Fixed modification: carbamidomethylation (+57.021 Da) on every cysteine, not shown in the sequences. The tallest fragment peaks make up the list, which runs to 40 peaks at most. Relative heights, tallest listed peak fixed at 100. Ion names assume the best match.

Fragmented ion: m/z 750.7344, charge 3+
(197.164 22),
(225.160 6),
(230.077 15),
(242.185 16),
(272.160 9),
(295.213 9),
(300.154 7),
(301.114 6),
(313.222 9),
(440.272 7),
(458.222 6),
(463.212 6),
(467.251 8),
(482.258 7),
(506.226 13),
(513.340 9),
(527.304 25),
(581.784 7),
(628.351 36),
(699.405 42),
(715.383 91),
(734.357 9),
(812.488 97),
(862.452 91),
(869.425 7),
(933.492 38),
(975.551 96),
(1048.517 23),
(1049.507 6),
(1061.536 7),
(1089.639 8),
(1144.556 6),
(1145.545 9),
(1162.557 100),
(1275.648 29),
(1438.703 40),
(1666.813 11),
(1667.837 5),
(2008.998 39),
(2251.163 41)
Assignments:
* 440.272 = y3 +HRK
* 527.304 = y4 +S
* 628.351 = y5 +T
* 715.383 = y6 +S
* 862.452 = y7 +F
* 933.492 = y8 +A
* 467.251 = y8++
* 1048.517 = y9 +D
* 1162.557 = y10 +N
* 581.784 = y10++
* 1275.648 = y11 +I
* 1438.703 = y12 +Y
* 1666.813 = y14 +DI
* 869.425 = y15++ +A
* 2008.998 = y18 +ASL
* 1061.536 = y19++ +L
* 242.185 = b2 +KL
* 313.222 = b3 +A
* 513.340 = b5 +SL
* 699.405 = b7 +AD
* 812.488 = b8 +I
* 975.551 = b9 +Y
* 1144.556 = y10-H2O
* 1145.545 = y10-NH3
* 225.160 = b2-NH3
* 295.213 = b3-H2O
* 230.077 = int. ND
* 272.160 = int. LAS
* 300.154 = int. LAD
* 301.114 = int. NDA
* 506.226 = int. YIND
Call: KLASLADIYINDAFSTSHRK, secure
Modifications: none; Formula: C100H160N28O31; Theoretical neutral mass: 2249.1804 Da; Precursor mass error: +0.4 ppm; Share of listed intensity explained: 89%; Bonds covered: 16 of 19; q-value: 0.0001; From protein: Phosphoglycerate kinase (pgk, A0A060HG26); Species: Nitrososphaera viennensis; Observed mass: 2249.181 Da; Stretches of unproven order: S4-L5, H18-K20

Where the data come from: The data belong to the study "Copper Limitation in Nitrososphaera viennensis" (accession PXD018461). Species sampled: Nitrososphaera viennensis EN76. The sample: strain: EN76; material: cells; treatment: copper limitation (TETA chelator); time: 13 days; extract: TRIzol protein extract. Peptides were generated by digestion with trypsin. Instrument used: Q Exactive Plus. Multiply charged fragments may be listed at their singly charged m/z, since the data were charge-deconvoluted.